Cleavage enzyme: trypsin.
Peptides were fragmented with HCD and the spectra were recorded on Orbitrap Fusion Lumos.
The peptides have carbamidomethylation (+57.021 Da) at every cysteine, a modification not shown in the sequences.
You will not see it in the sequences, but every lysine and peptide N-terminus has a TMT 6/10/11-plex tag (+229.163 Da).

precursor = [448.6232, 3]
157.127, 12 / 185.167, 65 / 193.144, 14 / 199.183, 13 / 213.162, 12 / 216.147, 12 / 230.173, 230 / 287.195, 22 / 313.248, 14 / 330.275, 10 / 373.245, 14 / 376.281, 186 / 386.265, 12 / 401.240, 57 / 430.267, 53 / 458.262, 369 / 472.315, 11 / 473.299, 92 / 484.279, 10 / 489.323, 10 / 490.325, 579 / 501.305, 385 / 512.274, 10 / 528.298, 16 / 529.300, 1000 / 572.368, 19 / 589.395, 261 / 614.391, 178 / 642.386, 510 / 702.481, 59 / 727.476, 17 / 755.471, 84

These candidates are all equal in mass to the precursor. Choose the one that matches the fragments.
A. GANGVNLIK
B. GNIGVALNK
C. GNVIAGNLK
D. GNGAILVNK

GNGAILVNK (D). The b and y ion matches total 3 for A, 5 for B, 4 for C and 11 for D.

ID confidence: very high, 99%
Explained peaks:
  185.167 internal LV-28
  213.162 internal LV
  230.173 whole tag
  287.195 b1
  373.245 a2
  376.281 y1
  401.240 b2
  430.267 a3
  458.262 b3
  472.315 y7^2+
  473.299 y2-17
  490.325 y2
  501.305 a4
  512.274 b4-17
  529.300 b4
  572.368 y3-17
  589.395 y3
  614.391 a5
  642.386 b5
  702.481 y4
  727.476 a6
  755.471 b6